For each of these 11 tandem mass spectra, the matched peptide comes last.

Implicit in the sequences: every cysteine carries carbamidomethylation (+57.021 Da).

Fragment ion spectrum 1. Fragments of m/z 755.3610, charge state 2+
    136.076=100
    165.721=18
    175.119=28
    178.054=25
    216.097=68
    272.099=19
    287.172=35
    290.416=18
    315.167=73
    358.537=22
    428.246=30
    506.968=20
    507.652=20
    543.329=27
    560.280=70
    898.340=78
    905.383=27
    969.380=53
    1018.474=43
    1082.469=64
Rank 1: SGAVIIAGSGM[+15.9949]CTGGR - 90%
Molecular formula: C59H104N20O22S2; Calculated monoisotopic mass: 1508.7075 Da; Neutral mass: 1508.707 Da
Fragment annotation: 898.340 [y9] | 315.167 [b4] | 216.097 [b3] | 1082.469 [y11] | 969.380 [y10] | 1018.474 [y11-CH4SO] | 287.172 [a4] | 428.246 [b5] | 175.119 [y1] | 905.383 [y10-CH4SO]

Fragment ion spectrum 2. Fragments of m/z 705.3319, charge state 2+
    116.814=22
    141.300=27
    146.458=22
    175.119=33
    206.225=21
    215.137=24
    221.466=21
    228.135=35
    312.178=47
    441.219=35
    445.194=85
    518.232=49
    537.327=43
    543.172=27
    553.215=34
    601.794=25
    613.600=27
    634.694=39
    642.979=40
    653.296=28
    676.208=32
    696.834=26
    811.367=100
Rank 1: LNFSHGTPDEHR - 99%
Molecular formula: C60H88N20O20; Calculated monoisotopic mass: 1408.6484 Da; Protein match: Pyruvate kinase (pyk, A0A069PYA5); Species: Pseudomonas aeruginosa; Neutral mass: 1408.649 Da
Fragment annotation: 811.367 [y7] | 518.232 [y9^2+] | 312.178 [y2] | 228.135 [b2] | 441.219 [y3] | 175.119 [y1] | 653.296 [y5]

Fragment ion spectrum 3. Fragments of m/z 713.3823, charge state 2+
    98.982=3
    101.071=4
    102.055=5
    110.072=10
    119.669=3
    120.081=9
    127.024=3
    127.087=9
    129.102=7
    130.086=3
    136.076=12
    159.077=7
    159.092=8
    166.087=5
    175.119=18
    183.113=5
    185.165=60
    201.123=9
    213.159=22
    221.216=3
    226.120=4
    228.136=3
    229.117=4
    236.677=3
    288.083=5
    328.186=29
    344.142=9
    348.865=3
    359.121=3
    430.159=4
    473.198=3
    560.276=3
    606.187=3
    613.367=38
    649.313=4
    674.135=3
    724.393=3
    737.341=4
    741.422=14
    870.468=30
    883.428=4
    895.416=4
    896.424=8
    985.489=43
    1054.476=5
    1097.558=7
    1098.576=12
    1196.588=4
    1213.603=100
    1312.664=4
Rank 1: IVDLDEQPEIVR - 99%
Molecular formula: C62H104N16O22; Calculated monoisotopic mass: 1424.7511 Da; Protein match: Biosynthetic arginine decarboxylase (speA, Q9HUX1); Species: Pseudomonas aeruginosa; Neutral mass: 1424.750 Da
Fragment annotation: 1213.603 [y10] | 185.165 [a2] | 985.489 [y8] | 613.367 [y5] | 870.468 [y7] | 328.186 [b3] | 213.159 [b2] | 175.119 [y1] | 741.422 [y6] | 1098.576 [y9] | 201.123 [internal DL-CO] | 344.142 [internal DLD] | 102.055 [imm. E] | 1312.664 [y11] | 1196.588 [y10-NH3] | 101.071 [imm. Q] | 229.117 [internal DL] | 226.120 [internal QP] | 724.393 [y6-NH3]

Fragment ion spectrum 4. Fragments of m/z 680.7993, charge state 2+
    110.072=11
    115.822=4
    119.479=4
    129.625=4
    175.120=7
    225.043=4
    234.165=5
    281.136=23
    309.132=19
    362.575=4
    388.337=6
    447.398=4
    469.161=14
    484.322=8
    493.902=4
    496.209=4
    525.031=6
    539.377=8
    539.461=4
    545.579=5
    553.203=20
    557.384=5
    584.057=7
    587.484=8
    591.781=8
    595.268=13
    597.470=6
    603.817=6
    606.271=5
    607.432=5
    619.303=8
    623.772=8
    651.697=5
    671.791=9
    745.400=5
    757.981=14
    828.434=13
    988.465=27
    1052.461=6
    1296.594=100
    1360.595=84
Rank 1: GGGHCM[+15.9949]TCPIVR - 99%
Molecular formula: C53H89N19O17S3; Calculated monoisotopic mass: 1359.5846 Da; Protein match: Arginine deiminase (arcA, P13981); Species: Pseudomonas aeruginosa; Neutral mass: 1359.584 Da
Fragment annotation: 1360.595 [prec] | 988.465 [y8-CH4SO] | 281.136 [a4] | 309.132 [b4] | 469.161 [b5] | 595.268 [y9^2+] | 828.434 [y7-CH4SO] | 110.072 [imm. H] | 671.791 [prec-H2O^2+] | 484.322 [y4] | 623.772 [y10^2+] | 591.781 [y10-CH4SO^2+] | 175.120 [y1] | 1052.461 [y8] | 745.400 [y6]

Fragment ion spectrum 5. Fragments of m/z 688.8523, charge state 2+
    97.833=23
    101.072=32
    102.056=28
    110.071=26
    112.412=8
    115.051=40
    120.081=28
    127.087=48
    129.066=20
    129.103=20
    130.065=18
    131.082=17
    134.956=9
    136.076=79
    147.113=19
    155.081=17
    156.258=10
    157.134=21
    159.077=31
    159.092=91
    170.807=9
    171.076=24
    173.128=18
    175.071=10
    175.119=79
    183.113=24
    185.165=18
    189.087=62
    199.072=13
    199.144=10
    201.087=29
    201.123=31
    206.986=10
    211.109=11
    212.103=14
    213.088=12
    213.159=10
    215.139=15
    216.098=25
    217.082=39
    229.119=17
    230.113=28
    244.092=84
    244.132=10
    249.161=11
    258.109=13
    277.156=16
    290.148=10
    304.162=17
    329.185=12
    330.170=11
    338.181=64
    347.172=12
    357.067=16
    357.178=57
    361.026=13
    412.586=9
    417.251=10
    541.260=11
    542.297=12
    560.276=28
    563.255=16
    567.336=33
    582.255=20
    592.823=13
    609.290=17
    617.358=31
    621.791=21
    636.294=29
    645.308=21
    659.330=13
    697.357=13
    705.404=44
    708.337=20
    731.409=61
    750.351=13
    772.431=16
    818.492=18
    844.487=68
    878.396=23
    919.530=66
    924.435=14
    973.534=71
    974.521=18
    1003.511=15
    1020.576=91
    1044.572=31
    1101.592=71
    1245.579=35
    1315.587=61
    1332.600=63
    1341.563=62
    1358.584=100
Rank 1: SSTGAELNSLLER - 99%
Molecular formula: C56H97N17O23; Calculated monoisotopic mass: 1375.6943 Da; Neutral mass: 1375.690 Da
Fragment annotation: 175.119 [y1] | 1101.592 [y10] | 973.534 [y8] | 844.487 [y7] | 731.409 [y6] | 617.358 [y5] | 1044.572 [y9] | 102.056 [imm. E] | 304.162 [y2] | 592.823 [y11-H2O^2+] | 258.109 [b3-H2O] | 542.297 [y10-H2O^2+] | 417.251 [y3] | 175.071 [b2]

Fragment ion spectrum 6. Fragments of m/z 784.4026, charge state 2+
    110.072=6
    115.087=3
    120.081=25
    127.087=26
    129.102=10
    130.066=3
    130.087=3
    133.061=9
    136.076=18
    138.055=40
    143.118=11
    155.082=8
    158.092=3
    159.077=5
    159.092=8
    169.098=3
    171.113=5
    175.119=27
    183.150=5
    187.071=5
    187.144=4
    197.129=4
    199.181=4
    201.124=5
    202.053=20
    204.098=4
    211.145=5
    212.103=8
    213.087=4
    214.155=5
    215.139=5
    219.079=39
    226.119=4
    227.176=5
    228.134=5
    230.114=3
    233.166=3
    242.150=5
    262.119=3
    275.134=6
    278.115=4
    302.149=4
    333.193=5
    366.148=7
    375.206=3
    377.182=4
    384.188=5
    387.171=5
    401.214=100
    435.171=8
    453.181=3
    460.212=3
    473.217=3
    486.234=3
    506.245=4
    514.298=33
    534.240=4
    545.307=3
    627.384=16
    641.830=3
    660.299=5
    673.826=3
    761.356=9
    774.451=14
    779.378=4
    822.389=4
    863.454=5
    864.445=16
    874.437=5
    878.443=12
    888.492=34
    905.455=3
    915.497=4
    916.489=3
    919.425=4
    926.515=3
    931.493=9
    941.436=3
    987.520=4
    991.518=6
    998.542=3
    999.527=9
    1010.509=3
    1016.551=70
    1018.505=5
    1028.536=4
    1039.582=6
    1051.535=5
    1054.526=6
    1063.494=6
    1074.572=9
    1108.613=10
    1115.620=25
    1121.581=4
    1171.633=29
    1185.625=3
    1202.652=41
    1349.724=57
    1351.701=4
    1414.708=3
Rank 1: AM[+15.9949]FSVQNFLLPER - 99%
Molecular formula: C71H110N18O20S; Calculated monoisotopic mass: 1566.7864 Da; Protein match: Phosphoenolpyruvate carboxykinase (ATP) (pckA, Q9HTZ7); Species: Pseudomonas aeruginosa; Neutral mass: 1566.791 Da
Fragment annotation: 401.214 [y3] | 1016.551 [y8] | 1349.724 [y11] | 1202.652 [y10] | 219.079 [b2] | 888.492 [y7] | 514.298 [y4] | 175.119 [y1] | 120.081 [imm. F] | 1115.620 [y9] | 627.384 [y5] | 774.451 [y6] | 999.527 [y8-NH3] | 155.082 [b2-CH4SO] | 435.171 [b4-H2O] | 366.148 [b3] | 183.150 [internal LP-CO] | 228.134 [internal VQ] | 384.188 [y3-NH3] | 211.145 [internal LP] | 227.176 [internal LL] | 199.181 [internal LL-CO] | 302.149 [b3-CH4SO] | 534.240 [b5-H2O] | 262.119 [internal NF] | 453.181 [b4] | 158.092 [y1-NH3] | 1185.625 [y10-NH3] | 998.542 [y8-H2O]

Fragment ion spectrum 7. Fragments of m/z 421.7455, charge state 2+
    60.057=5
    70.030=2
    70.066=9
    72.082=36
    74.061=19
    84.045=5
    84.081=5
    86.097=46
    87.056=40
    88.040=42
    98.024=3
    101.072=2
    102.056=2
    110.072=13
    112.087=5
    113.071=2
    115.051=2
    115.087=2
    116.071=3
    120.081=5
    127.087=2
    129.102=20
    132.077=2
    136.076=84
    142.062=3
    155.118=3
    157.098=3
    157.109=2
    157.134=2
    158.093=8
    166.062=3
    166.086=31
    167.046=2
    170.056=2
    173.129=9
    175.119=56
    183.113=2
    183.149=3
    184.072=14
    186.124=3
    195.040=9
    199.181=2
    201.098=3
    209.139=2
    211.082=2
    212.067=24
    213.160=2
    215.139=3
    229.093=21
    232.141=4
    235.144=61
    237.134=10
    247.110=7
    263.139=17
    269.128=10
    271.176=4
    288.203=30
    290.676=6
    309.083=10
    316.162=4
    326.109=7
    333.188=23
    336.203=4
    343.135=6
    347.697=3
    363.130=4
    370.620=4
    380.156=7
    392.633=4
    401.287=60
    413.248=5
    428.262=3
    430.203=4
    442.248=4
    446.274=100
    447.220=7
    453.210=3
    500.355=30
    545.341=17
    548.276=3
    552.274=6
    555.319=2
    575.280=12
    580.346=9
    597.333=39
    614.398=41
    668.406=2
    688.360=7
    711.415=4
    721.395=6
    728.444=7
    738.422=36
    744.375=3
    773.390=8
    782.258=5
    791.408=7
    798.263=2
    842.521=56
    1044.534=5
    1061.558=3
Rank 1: NNNVLIR - 99%
Molecular formula: C35H63N13O11; Calculated monoisotopic mass: 841.4770 Da; Protein match: Soluble pyridine nucleotide transhydrogenase (sthA, P57112); Species: Pseudomonas aeruginosa; Neutral mass: 841.476 Da
Fragment annotation: 401.287 [y3] | 175.119 [y1] | 86.097 [imm. L/I] | 614.398 [y5] | 87.056 [a1] | 72.082 [imm. V] | 288.203 [y2] | 500.355 [y4] | 212.067 [b2-NH3] | 229.093 [b2] | 158.093 [y1-NH3] | 326.109 [b3-NH3] | 728.444 [y6] | 343.135 [b3] | 112.087 [imm. R-NH3] | 271.176 [y2-NH3] | 711.415 [y6-NH3] | 201.098 [a2] | 157.109 [y1-H2O] | 211.082 [b2-H2O]

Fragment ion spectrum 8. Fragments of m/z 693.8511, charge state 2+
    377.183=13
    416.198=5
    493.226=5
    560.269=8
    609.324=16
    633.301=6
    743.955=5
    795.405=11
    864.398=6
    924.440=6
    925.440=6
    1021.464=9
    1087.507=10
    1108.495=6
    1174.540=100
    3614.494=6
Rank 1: IVSYEWGEYIK - 99%
Molecular formula: C67H95N13O19; Calculated monoisotopic mass: 1385.6867 Da; Protein match: Dipeptide-binding protein (PA4500, Q9HVS1); Species: Pseudomonas aeruginosa; Neutral mass: 1385.688 Da
Fragment annotation: 1174.540 [y9] | 609.324 [y5] | 795.405 [y6] | 1087.507 [y8] | 925.440 [y7 isotope] | 924.440 [y7]

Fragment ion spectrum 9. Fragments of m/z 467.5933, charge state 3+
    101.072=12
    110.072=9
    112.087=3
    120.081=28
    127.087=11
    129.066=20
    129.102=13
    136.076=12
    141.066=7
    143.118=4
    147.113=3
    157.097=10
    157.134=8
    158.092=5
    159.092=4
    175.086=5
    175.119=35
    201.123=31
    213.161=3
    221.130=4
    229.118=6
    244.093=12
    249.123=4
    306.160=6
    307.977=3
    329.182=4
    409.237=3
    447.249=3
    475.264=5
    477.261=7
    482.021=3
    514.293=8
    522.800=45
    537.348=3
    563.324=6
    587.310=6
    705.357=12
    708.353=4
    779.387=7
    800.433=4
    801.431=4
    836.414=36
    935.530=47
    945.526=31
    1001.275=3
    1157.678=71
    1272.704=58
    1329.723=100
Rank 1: AGDIVQFRPIER - 99%
Molecular formula: C62H101N19O18; Calculated monoisotopic mass: 1399.7572 Da; Neutral mass: 1399.758 Da
Fragment annotation: 1329.723 [y11] | 1157.678 [y9] | 1272.704 [y10] | 522.800 [y8^2+] | 175.119 [y1] | 945.526 [y7] | 201.123 [internal DI-CO] | 120.081 [imm. F] | 129.066 [b2] | 101.072 [a2] | 244.093 [b3] | 514.293 [y4] | 229.118 [internal DI] | 158.092 [y1-NH3] | 800.433 [y6-NH3] | 213.161 [internal IV] | 112.087 [imm. R-NH3] | 409.237 [y6^2+]

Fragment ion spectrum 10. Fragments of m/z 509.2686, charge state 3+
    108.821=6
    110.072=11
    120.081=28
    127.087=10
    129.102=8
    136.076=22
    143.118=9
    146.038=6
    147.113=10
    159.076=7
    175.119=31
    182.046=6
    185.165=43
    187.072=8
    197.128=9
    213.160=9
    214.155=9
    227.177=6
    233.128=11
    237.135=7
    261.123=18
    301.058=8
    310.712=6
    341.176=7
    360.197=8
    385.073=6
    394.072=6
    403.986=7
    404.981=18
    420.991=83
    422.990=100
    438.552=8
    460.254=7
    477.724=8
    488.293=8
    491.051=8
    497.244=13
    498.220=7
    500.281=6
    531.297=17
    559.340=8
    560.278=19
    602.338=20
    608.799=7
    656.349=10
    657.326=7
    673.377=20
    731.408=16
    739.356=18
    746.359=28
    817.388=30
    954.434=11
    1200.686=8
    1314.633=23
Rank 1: VLPYVHAWAEGGAR - 99%
Molecular formula: C71H104N20O18; Calculated monoisotopic mass: 1524.7837 Da; Neutral mass: 1524.784 Da
Fragment annotation: 185.165 [a2] | 175.119 [y1] | 817.388 [y8] | 746.359 [y7] | 136.076 [imm. Y] | 560.278 [y6] | 110.072 [imm. H] | 213.160 [b2] | 360.197 [y4] | 477.724 [y9^2+] | 438.552 [y12^3+] | 608.799 [y11^2+] | 657.326 [y12^2+]

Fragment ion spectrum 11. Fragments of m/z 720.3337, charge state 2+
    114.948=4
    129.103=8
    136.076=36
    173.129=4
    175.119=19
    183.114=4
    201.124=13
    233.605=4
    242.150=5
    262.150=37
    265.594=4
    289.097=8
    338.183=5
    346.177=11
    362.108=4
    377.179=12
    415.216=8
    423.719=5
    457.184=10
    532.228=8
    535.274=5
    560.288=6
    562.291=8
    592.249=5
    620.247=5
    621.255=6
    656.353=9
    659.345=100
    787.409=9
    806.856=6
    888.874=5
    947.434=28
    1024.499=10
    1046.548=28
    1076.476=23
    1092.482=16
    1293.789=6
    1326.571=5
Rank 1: LSYECQPSAAGTR - 99%
Molecular formula: C59H94N18O22S; Calculated monoisotopic mass: 1438.6511 Da; Neutral mass: 1438.653 Da
Fragment annotation: 659.345 [y7] | 136.076 [imm. Y] | 947.434 [y9] | 1076.476 [y10] | 175.119 [y1] | 201.124 [b2] | 346.177 [b3-H2O] | 787.409 [y8] | 562.291 [y6] | 289.097 [internal CQ] | 1326.571 [y12] | 183.114 [b2-H2O] | 173.129 [a2]

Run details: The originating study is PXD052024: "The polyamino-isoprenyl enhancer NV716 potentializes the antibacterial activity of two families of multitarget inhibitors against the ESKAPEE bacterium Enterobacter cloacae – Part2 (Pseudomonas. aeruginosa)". Organism of origin: Pseudomonas aeruginosa BWHPSA046. Proteins were cut into peptides with trypsin. MS used: Q Exactive Plus. Where isotope peaks gave a fragment's charge, it was converted to its singly charged m/z.